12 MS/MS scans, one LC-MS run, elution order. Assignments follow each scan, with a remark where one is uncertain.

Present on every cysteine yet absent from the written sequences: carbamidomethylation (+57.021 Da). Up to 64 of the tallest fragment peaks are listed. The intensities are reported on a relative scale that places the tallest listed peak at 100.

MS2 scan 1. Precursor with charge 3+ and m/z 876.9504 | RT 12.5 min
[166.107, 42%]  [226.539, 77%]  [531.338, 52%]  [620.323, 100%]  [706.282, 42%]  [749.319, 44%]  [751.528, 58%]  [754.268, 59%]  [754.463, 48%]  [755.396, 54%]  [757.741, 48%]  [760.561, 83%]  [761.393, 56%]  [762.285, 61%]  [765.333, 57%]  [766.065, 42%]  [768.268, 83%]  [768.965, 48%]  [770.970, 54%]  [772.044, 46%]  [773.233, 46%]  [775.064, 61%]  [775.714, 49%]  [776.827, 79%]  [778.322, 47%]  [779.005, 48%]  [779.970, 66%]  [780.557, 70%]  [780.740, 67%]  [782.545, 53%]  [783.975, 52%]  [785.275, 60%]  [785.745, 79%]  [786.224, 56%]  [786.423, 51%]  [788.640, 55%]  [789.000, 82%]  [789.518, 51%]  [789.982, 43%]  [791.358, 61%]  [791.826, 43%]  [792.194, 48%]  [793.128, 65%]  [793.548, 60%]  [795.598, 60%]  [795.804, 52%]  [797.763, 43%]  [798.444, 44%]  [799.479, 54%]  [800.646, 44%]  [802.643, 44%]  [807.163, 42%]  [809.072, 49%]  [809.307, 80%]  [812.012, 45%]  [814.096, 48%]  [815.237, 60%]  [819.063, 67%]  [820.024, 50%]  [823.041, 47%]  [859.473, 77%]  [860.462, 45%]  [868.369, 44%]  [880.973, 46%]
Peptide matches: no confident match

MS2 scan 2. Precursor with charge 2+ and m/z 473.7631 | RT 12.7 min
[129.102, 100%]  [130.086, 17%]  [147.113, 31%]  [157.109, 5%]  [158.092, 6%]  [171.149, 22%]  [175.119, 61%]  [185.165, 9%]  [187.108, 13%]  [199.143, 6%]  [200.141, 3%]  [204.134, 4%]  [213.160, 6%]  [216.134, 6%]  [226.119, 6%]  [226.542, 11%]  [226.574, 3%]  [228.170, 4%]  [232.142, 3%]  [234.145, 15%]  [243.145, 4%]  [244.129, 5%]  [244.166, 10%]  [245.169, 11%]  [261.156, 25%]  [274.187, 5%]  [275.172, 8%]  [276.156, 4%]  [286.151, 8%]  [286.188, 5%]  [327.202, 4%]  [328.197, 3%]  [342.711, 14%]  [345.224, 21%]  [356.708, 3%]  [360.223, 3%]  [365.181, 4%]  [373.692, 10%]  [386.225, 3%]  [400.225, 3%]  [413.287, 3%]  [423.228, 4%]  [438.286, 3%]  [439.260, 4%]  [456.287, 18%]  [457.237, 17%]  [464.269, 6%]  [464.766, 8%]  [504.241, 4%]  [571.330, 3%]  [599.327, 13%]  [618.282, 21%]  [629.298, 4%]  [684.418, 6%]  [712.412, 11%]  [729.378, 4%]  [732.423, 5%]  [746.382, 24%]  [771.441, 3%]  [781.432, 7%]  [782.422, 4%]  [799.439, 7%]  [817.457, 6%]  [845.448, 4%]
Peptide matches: no reliable match

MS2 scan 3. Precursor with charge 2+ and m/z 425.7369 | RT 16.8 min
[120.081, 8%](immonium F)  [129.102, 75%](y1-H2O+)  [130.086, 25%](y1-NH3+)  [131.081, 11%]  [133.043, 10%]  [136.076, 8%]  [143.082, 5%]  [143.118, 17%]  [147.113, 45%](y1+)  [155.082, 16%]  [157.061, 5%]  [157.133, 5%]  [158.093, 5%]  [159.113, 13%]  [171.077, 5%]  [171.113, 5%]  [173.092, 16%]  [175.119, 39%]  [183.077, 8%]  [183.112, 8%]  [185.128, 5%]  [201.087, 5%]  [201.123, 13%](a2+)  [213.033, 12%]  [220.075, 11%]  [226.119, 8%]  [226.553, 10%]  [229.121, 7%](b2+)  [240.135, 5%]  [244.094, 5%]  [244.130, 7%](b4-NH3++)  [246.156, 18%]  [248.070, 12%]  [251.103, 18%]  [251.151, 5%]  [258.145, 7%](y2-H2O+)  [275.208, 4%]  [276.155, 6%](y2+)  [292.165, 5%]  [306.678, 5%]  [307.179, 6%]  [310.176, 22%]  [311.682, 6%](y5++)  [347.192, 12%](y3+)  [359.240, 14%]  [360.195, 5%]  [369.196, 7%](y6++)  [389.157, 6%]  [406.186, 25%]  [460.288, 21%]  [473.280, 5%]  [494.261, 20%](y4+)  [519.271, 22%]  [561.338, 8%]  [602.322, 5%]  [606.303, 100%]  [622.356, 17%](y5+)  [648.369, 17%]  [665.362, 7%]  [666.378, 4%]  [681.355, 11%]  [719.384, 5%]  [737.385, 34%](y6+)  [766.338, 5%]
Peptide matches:
1) LDKFAEK - highly likely
Chemical formula: C39H63N9O12

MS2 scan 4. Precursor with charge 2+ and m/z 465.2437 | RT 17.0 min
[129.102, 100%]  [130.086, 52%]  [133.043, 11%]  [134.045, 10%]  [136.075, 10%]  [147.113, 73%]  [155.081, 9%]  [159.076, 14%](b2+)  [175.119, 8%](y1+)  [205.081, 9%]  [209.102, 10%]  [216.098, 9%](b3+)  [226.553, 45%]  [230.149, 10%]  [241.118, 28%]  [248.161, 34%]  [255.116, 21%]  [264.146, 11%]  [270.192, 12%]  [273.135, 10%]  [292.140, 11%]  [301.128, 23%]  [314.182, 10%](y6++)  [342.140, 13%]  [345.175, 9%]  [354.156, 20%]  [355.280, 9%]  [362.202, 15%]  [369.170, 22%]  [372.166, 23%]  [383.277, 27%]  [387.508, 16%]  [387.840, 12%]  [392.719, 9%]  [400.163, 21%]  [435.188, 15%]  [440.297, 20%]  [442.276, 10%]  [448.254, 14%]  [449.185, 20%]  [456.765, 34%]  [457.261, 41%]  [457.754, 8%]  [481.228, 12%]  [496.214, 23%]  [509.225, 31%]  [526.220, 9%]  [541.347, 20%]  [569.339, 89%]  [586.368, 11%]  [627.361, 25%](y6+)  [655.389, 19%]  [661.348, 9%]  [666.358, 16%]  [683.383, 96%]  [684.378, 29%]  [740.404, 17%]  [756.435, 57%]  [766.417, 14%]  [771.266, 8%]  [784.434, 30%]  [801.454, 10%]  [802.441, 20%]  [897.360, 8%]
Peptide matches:
1) TGGSPGNIAR - about even
Likely interfering peptide: RLLGENTK (2+, m/z 465.77): 147.113: y1+ | 248.161: y2+ | 270.192: b2+ | 362.202: y3+ | 383.277: b3+ | 440.297: b4+ | 569.339: b5+ | 661.348: y6+ | 683.383: b6+ | 784.434: b7+

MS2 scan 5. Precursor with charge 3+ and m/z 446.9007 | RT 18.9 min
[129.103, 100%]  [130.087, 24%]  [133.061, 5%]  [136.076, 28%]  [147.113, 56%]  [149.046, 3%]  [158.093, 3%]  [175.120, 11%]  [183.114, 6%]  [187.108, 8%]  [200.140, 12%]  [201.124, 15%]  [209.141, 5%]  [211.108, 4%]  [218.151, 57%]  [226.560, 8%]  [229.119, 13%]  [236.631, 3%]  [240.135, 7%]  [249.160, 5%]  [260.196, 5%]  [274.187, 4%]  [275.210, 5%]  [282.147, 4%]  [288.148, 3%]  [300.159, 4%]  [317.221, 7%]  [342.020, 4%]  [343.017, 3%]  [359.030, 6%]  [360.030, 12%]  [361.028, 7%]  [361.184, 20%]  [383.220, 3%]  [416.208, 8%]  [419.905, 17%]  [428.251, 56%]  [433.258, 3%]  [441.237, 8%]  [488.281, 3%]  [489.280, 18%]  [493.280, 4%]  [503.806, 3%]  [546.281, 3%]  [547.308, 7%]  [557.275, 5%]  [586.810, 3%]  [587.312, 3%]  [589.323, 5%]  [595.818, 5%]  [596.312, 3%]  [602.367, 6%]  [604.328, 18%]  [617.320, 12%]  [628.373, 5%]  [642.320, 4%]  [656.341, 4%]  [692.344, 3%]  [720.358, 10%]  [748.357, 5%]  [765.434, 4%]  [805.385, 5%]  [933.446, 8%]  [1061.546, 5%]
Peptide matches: no confident match

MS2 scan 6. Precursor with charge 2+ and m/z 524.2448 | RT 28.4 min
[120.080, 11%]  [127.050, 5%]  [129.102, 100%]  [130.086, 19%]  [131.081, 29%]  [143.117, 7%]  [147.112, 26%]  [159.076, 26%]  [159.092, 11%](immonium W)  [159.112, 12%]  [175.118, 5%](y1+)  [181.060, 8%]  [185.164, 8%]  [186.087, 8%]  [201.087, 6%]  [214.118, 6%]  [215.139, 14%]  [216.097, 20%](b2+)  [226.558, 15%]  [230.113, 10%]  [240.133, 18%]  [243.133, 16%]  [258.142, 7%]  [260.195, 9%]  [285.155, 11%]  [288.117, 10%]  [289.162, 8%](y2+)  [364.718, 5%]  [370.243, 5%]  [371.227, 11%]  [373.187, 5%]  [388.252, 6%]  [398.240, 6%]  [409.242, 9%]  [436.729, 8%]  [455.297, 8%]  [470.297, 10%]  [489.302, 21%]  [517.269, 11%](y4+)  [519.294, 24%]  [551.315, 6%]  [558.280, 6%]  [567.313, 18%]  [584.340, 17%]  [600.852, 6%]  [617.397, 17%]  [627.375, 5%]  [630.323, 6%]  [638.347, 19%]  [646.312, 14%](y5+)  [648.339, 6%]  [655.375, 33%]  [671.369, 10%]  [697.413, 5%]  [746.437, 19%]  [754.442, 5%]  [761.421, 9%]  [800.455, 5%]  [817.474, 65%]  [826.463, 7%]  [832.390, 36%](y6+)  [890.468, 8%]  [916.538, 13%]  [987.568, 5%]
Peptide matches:
1) SQWEVENR - highly likely
Chemical formula: C44H66N14O16
Likely interfering peptide: KELVNAVAEKTQLK (3+, m/z 524.31): 147.112: y1+ | 258.142: b2+ | 260.195: y2+ | 371.227: b3+ | 388.252: y3+ | 470.297: b4+ | 489.302: y4+ | 584.340: b5+ | 617.397: y5+ | 655.375: b6+ | 746.437: y6+ | 754.442: b7+ | 817.474: y7+ | 916.538: y8+

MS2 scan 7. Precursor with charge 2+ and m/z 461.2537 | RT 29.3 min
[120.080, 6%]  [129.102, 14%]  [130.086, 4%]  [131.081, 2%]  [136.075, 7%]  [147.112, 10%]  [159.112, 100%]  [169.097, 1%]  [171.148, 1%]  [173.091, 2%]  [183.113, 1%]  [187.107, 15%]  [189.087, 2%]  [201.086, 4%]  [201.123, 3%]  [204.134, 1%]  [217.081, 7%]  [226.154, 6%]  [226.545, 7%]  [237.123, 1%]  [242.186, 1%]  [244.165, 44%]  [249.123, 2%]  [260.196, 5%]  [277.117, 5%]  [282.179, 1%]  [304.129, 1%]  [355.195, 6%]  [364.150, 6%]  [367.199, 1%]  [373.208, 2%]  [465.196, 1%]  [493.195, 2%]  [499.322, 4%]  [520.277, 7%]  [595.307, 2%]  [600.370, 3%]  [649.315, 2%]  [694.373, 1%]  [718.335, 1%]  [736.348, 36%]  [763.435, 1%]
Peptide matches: unidentified

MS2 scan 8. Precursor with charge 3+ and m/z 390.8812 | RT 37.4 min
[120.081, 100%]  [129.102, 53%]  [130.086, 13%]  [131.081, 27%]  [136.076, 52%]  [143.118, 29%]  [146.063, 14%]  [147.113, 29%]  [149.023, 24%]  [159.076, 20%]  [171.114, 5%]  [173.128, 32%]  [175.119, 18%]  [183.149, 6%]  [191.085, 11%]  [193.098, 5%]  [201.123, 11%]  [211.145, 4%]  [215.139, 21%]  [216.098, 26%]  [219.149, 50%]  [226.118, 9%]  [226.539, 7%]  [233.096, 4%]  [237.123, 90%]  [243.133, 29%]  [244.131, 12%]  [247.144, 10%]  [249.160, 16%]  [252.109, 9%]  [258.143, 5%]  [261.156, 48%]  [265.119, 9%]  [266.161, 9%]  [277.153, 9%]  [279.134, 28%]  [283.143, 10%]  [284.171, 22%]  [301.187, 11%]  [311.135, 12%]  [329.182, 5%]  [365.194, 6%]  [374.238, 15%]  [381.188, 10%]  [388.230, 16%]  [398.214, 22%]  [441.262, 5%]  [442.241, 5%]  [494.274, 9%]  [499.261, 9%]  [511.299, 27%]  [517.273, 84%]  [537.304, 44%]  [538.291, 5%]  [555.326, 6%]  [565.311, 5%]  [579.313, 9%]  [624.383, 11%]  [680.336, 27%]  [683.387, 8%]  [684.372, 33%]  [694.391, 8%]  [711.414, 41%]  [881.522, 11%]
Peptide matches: none found

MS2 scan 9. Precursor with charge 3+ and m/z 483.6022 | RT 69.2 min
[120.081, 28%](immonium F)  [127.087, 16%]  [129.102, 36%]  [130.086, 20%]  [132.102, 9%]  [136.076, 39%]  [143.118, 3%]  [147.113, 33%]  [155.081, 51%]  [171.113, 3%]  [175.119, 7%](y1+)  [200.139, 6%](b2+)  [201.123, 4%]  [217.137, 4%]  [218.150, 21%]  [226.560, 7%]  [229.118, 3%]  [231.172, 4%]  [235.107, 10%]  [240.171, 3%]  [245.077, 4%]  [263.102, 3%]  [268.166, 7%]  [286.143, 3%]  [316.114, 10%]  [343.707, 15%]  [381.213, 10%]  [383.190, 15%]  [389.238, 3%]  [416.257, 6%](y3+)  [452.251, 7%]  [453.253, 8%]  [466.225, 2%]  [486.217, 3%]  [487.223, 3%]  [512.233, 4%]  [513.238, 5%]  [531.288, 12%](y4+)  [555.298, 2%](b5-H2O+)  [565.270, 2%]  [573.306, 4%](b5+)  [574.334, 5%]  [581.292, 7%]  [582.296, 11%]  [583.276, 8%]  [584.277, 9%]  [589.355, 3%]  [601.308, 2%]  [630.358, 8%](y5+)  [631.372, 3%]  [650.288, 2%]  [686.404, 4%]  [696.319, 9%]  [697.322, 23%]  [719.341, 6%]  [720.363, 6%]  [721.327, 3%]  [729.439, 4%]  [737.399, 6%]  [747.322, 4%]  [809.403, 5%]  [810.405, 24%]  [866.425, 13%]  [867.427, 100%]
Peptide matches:
1) AKEMLFVVDLQR - highly likely
Chemical formula: C65H109N17O18S

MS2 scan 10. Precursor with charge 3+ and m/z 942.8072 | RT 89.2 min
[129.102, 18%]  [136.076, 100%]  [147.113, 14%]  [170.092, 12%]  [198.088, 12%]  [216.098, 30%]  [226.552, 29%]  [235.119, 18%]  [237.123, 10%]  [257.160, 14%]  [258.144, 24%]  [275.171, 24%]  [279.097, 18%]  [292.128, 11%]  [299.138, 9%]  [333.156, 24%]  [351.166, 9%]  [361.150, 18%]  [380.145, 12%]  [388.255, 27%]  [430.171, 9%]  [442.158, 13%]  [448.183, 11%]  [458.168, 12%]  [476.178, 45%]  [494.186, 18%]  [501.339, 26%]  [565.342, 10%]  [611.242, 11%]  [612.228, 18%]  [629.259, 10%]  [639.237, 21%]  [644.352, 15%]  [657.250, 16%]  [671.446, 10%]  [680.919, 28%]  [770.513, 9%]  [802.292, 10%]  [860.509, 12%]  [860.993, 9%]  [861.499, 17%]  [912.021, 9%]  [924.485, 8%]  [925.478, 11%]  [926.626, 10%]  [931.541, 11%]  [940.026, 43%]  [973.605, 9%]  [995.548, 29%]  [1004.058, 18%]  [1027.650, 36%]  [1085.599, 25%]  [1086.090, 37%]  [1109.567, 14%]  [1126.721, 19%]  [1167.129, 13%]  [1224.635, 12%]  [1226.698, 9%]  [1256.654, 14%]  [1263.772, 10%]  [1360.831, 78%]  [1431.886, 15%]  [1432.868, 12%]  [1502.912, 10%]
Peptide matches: not identified

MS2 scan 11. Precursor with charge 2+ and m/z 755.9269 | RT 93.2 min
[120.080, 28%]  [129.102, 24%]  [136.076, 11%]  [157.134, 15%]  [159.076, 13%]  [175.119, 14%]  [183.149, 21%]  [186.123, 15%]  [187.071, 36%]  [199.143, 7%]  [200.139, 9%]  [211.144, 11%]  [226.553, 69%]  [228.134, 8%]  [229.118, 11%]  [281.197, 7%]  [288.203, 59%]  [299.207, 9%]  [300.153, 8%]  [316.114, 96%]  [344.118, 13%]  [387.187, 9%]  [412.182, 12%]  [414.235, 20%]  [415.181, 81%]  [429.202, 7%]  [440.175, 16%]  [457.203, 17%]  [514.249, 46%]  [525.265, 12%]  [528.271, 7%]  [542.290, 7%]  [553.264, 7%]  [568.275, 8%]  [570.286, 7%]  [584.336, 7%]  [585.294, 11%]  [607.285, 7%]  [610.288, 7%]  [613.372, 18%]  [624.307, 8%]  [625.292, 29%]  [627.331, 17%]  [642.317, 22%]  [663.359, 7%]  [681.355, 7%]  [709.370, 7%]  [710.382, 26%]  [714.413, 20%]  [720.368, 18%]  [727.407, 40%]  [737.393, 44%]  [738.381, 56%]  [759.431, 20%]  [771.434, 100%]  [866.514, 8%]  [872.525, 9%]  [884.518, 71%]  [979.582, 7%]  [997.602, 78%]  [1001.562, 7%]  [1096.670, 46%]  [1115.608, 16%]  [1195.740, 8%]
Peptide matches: no reliable match

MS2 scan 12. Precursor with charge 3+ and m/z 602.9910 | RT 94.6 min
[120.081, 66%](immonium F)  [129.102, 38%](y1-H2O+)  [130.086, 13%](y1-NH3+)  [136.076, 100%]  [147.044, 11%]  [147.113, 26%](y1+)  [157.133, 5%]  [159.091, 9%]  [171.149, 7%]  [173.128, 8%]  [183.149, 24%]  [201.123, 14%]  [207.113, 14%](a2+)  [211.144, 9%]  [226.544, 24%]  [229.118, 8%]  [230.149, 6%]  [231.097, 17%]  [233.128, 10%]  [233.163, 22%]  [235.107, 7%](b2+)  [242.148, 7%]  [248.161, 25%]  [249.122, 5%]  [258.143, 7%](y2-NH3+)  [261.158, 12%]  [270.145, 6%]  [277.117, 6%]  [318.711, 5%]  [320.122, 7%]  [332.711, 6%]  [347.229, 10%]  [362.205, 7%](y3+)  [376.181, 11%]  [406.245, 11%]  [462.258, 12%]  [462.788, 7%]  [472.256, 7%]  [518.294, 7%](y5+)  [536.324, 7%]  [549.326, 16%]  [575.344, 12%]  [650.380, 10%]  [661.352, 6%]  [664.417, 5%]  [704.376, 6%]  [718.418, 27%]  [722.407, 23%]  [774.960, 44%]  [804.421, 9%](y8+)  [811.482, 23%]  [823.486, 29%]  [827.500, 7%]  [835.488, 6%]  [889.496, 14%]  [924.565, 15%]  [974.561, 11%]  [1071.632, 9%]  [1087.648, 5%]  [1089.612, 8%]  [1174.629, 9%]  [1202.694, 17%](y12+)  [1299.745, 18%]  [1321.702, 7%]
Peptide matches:
1) SFLQEVVSITNAGVSQK - highly likely
Chemical formula: C79H131N21O27
Likely interfering peptide: YPLSRPLFIFIDVTK (3+, m/z 603.68): 248.161: y2+ | 347.229: y3+ | 462.258: y4+ | 575.344: y5+ | 722.407: y6+ | 835.488: y7+

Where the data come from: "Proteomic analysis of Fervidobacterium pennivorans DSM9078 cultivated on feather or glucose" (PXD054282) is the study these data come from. The sample is from Fervidobacterium pennivorans DSM 9078. Recorded for this sample: strain: DSM 9078; genome: CP003260. The proteins were cleaved with trypsin. Measured on Orbitrap Exploris 480.